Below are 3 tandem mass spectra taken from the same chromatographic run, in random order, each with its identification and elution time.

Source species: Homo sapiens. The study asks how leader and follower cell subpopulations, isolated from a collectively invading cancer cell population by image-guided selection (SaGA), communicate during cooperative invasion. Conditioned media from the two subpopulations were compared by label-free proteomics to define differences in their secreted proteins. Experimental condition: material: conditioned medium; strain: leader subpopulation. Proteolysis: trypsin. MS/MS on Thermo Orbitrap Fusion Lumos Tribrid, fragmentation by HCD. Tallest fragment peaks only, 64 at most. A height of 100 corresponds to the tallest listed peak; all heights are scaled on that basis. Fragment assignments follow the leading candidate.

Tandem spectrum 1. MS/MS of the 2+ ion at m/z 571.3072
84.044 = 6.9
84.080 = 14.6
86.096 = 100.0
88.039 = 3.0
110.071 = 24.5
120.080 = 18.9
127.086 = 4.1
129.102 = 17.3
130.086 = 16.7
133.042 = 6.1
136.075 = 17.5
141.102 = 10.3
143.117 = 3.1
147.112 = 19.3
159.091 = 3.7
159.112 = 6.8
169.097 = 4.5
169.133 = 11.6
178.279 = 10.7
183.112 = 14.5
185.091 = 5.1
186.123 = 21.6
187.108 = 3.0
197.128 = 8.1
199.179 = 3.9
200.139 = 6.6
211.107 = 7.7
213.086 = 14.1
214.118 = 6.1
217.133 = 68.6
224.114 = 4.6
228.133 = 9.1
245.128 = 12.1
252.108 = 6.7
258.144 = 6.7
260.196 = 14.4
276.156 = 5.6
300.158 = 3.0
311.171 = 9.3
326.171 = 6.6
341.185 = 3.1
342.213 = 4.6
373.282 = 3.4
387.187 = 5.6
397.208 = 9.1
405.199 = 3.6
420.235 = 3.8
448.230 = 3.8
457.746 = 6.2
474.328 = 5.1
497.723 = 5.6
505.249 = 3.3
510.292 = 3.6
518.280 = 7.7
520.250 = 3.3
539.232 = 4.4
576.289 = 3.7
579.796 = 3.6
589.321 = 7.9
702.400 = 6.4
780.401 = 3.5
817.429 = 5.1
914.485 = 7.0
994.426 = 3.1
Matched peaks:
84.044	imm(E-H2O)
84.080	imm(K-NH3)
86.096	imm(L/I)
88.039	imm(D)
129.102	y1-H2O
130.086	y1-NH3
147.112	y1
200.139	a2
211.107	b2-NH3
228.133	b2
258.144	y2-H2O
276.156	y2
300.158	internal DLA
326.171	internal PDL
387.187	y3-H2O
397.208	internal PDLA
405.199	y3
457.746	y8²⁺
510.292	internal PDLAL
518.280	y4
589.321	y5
702.400	y6
817.429	y7
914.485	y8
Top candidate: INPDLALEEK
ID confidence: almost certain, 99%
Alternatives: nothing close
RT (min): 21.6

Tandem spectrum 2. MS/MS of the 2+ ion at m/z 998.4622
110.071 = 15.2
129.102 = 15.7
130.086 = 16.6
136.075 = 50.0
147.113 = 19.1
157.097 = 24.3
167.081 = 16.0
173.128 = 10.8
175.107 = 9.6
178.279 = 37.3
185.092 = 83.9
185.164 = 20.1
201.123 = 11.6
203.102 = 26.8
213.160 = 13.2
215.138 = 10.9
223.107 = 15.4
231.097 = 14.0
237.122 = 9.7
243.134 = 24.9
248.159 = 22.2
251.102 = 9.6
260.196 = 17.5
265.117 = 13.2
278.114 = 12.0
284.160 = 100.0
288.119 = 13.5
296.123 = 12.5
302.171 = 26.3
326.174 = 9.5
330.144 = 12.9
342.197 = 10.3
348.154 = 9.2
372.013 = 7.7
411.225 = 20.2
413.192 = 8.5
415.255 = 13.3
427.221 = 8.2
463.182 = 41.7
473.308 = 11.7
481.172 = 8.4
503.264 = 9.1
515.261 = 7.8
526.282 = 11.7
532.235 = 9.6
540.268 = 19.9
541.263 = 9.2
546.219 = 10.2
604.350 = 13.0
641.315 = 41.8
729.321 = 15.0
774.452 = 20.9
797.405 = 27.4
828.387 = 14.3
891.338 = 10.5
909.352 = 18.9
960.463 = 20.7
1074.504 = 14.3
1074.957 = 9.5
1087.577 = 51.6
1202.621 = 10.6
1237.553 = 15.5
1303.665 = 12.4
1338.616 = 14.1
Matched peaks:
129.102	y1-H2O
130.086	y1-NH3
136.075	imm(Y)
147.113	y1
157.097	a2
167.081	b2-H2O
185.092	b2
260.196	y2
330.144	b3-H2O
348.154	b3
463.182	b4
473.308	y4
546.219	b5-H2O
604.350	y5
774.452	y7
891.338	b8-H2O
909.352	b8
1087.577	y10
1202.621	y11
1303.665	y12
Top candidate: PSYDTETDPSEGLMNVLK
ID confidence: almost certain, 99%
Alternatives: nothing close
RT (min): 43.4

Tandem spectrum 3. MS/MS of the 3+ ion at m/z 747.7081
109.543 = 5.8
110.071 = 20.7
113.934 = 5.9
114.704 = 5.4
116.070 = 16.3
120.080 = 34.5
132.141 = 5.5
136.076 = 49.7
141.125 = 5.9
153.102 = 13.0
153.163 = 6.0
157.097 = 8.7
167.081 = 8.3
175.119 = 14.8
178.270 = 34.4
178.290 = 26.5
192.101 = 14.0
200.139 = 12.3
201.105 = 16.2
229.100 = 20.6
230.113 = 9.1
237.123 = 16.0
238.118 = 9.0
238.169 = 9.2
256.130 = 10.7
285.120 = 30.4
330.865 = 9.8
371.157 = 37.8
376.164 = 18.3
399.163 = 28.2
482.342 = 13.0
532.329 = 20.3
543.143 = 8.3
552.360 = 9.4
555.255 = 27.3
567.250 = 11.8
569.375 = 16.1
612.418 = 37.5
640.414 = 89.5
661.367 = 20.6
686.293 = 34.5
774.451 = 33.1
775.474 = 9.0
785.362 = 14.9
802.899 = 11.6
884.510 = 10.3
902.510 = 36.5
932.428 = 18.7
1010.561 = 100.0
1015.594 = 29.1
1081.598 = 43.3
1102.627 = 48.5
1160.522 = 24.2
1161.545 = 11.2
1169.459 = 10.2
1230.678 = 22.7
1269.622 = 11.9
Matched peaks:
110.071	imm(H)
120.080	b2-NH3²⁺
157.097	internal GV
201.105	internal PM-CO
229.100	internal PM
238.118	internal SAP-H2O
238.169	b2-H2O
256.130	internal SAP
285.120	y2
371.157	internal PSAD
399.163	y3
482.342	b4
555.255	y5
569.375	b5
612.418	a6
640.414	b6
686.293	y6
785.362	y7
932.428	y8
1010.561	b10
1081.598	b11
1160.522	y10
Top candidate: RVIISAPSADAPMFVMGVNHE
ID confidence: almost certain, 99%
Alternatives: nothing close
RT (min): 44.4